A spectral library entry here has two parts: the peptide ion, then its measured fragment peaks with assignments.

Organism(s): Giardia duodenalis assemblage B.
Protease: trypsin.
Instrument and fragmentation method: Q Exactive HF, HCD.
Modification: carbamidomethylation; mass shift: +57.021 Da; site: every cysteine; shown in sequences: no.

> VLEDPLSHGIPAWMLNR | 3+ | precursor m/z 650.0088
pk 141.102 7 = int PA-CO
pk 159.092 8 = immonium W
pk 169.097 7 = int PA
pk 175.119 5 = y1
pk 183.150 4 = int PL-CO
pk 185.165 88 = a2
pk 211.145 3 = int PL
pk 213.160 34 = b2
pk 215.139 4 = int LE-CO
pk 225.098 4 = int SH
pk 243.134 3 = int LE
pk 272.136 2 = y2-NH3
pk 282.120 5 = int SHG
pk 289.160 4 = y2
pk 298.175 4 = int PLS
pk 302.319 11
pk 302.360 3
pk 308.172 5 = int HGI
pk 324.119 3 = int EDP-H2O
pk 342.128 3 = int EDP
pk 342.204 3 = b3
pk 358.161 5 = int LED
pk 367.210 3
pk 395.203 5 = int LSHG
pk 402.248 7 = y3
pk 407.242 3
pk 435.236 2 = int PLSH
pk 444.231 10 = y7++
pk 492.261 7 = y8-NH3++
pk 517.286 3
pk 533.288 13 = y4
pk 542.246 3
pk 577.346 5
pk 597.809 9 = y10++
pk 605.342 14 = int PLSHGI
pk 607.280 3
pk 641.331 6 = y11++
pk 679.302 3
pk 718.317 4
pk 719.368 18 = y5
pk 728.386 3
pk 736.324 10
pk 746.397 45 = y13++
pk 790.398 10 = y6
pk 803.916 9 = y14++
pk 804.407 4
pk 821.412 4 = b15-H2O++
pk 831.394 5
pk 849.410 14
pk 859.423 9 = y15-H2O++
pk 868.435 14 = y15++
pk 870.421 4 = y7-NH3
pk 887.456 100 = y7
pk 889.451 6
pk 924.973 9 = y16++
pk 948.483 8 = b9
pk 962.493 3
pk 1000.535 6 = y8
pk 1033.571 3 = a10
pk 1057.559 29 = y9
pk 1061.576 7 = b10
pk 1194.614 11 = y10
pk 1281.657 10 = y11
pk 1282.644 3
ID confidence: 99%

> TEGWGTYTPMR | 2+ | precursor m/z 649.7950
pk 101.071 9
pk 102.055 8 = immonium E
pk 110.071 14
pk 113.071 5
pk 120.081 30
pk 129.102 34
pk 130.065 7
pk 130.087 8
pk 132.081 9
pk 136.076 21 = immonium Y
pk 140.070 10
pk 141.102 15
pk 143.118 16
pk 147.112 14
pk 159.076 6 = int GT
pk 159.091 36 = immonium W
pk 168.065 10
pk 171.113 13 = int TP-CO
pk 175.119 30 = y1
pk 185.092 10
pk 187.087 9
pk 199.108 5 = int TP
pk 201.123 5
pk 203.102 62 = a2
pk 212.102 7
pk 216.114 17 = int GW-CO
pk 216.220 12
pk 231.097 50 = b2
pk 240.134 10
pk 244.109 18 = int GW
pk 258.143 6
pk 270.109 6 = b3-H2O
pk 272.176 6
pk 288.118 29 = b3
pk 311.171 5
pk 331.219 6
pk 386.186 10 = y3-NH3
pk 403.211 25 = y3
pk 404.199 5
pk 446.201 13
pk 485.279 10
pk 499.741 9
pk 504.260 18 = y4
pk 521.225 9
pk 566.275 9
pk 573.346 5
pk 620.336 8
pk 667.322 26 = y5
pk 681.300 5
pk 737.350 7
pk 739.374 12
pk 768.368 21 = y6
pk 773.436 7
pk 794.386 5
pk 807.381 13 = y7-H2O
pk 825.391 100 = y7
pk 838.442 8
pk 969.551 6
pk 985.513 6
pk 998.467 11
pk 1011.471 16 = y8
pk 1024.467 5
pk 1068.493 61 = y9
pk 1099.543 5
ID confidence: 99%

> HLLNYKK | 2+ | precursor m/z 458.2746
pk 70.066 9
pk 72.082 12
pk 74.061 4
pk 84.045 3
pk 84.081 41 = immonium K-NH3
pk 86.097 15 = immonium L/I
pk 87.056 3 = immonium N
pk 101.071 4
pk 101.108 4 = immonium K
pk 102.055 5
pk 110.072 72 = immonium H
pk 110.080 3
pk 120.080 3
pk 129.091 3
pk 129.102 100 = y1-H2O
pk 129.119 2
pk 130.086 26 = y1-NH3
pk 136.065 2
pk 136.076 25 = immonium Y
pk 138.066 5
pk 147.113 44 = y1
pk 157.096 2
pk 159.113 5
pk 175.120 9
pk 178.134 3
pk 187.108 3
pk 199.181 2
pk 215.139 3
pk 216.428 11
pk 216.454 2
pk 218.150 6
pk 223.155 35 = a2
pk 228.134 7 = int LN
pk 234.145 3
pk 235.144 5
pk 251.150 41 = b2
pk 257.196 3 = y2-H2O
pk 275.208 8 = y2
pk 292.165 9 = int YK
pk 302.324 5
pk 341.219 4 = int LLN
pk 346.224 9 = b3-H2O
pk 364.232 4 = b3
pk 376.710 3 = b6-NH3++
pk 391.196 4 = int LNY
pk 394.224 5
pk 428.759 6
pk 429.259 8
pk 438.275 3 = y3
pk 449.267 5 = p-H2O++
pk 478.276 11 = b4
pk 528.257 3
pk 552.316 4 = y4
pk 596.312 2
pk 613.346 8 = a5
pk 641.341 11 = b5
pk 651.351 2
pk 652.357 3
pk 660.334 3
pk 665.399 16 = y5
pk 698.375 3
pk 730.369 2
pk 769.427 5 = b6
pk 778.485 10 = y6
ID confidence: 99%